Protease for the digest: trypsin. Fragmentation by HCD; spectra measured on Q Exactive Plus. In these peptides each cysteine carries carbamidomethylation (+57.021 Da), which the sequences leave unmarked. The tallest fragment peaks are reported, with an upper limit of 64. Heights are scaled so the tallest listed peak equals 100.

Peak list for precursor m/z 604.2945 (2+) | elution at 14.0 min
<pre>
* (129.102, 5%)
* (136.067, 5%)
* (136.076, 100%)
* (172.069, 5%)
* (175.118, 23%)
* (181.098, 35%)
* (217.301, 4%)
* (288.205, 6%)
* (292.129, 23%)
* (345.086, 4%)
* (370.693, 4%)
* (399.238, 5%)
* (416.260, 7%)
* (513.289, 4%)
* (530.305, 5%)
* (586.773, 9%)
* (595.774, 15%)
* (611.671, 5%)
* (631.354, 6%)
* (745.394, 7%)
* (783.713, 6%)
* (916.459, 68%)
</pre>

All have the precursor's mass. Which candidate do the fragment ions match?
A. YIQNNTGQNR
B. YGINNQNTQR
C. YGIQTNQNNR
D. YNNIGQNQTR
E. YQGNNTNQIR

The answer is YQGNNTNQIR, option E. Matched b and y fragment ions: 1 for A, 1 for B, 1 for C, 1 for D and 8 for E.

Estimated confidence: secure, 99%
Peaks accounted for: 175.118: y1 +R | 288.205: y2 +I | 416.260: y3 +Q | 530.305: y4 +N | 631.354: y5 +T | 745.394: y6 +N | 916.459: y8 +GN | 292.129: b2 +YQ | 399.238: y3-NH3 | 595.774: precursor-NH3(2+) | 136.076: imm(Y)